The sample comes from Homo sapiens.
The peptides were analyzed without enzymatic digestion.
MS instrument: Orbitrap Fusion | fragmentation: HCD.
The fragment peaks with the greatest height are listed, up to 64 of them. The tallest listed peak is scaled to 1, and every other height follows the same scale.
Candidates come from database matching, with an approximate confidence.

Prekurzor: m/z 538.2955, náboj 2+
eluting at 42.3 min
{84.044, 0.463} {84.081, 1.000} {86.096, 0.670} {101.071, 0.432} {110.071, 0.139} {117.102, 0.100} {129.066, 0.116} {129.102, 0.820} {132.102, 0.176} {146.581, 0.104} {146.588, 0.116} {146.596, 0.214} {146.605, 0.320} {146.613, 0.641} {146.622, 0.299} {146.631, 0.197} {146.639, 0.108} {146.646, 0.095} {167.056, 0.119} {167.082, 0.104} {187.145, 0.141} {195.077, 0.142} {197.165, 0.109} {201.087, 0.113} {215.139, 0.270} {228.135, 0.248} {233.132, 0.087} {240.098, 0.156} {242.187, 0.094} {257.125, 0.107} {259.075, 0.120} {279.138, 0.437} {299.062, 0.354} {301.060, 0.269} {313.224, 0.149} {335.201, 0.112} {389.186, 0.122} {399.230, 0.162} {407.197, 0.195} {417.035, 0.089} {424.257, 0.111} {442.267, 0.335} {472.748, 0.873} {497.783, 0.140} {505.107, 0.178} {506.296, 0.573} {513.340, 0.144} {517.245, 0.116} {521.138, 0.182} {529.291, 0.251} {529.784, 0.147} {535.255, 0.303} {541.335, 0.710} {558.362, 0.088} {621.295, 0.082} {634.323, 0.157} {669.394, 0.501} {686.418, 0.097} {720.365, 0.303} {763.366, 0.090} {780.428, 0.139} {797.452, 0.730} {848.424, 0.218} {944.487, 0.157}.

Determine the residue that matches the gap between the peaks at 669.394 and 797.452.
Gap 128.058: glutamine (Q), residue mass 128.059.

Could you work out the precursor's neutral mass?
1074.576 Da = 2 × (m/z − 1.00728).

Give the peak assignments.
y1	132.10
y2	279.14
y3	407.20
y4	535.26
y5	634.32
y6	763.37
b2	242.19
b3	313.22
b4	442.27
b5	541.34
b6	669.39
b6^2+	335.20
b7	797.45
b7^2+	399.23
b8	944.49
b8^2+	472.75
y2-CH4SO	215.14
y3-H2O	389.19
y4-H2O	517.25
b4-H2O	424.26
b7-NH3	780.43
a5	513.34
p-CH4SO^2+	506.30
p-H2O^2+	529.29
p-NH3^2+	529.78
imm(E-H2O)	84.04
imm(K-NH3)	84.08
imm(L/I)	86.10
imm(Q)	101.07

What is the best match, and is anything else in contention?
1. KLAEVQQM[Oxidation]L (0.99)

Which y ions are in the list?
y1, y2, y3, y4, y5 and y6.

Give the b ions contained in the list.
b2, b3, b4, b5, b6, b7 and b8.

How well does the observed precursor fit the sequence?
The computed m/z is 538.2944; the error is therefore +2.0 ppm.

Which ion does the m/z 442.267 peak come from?
m/z 442.267 corresponds to b4, i.e. the first 4 residues (KLAE), charge 1+.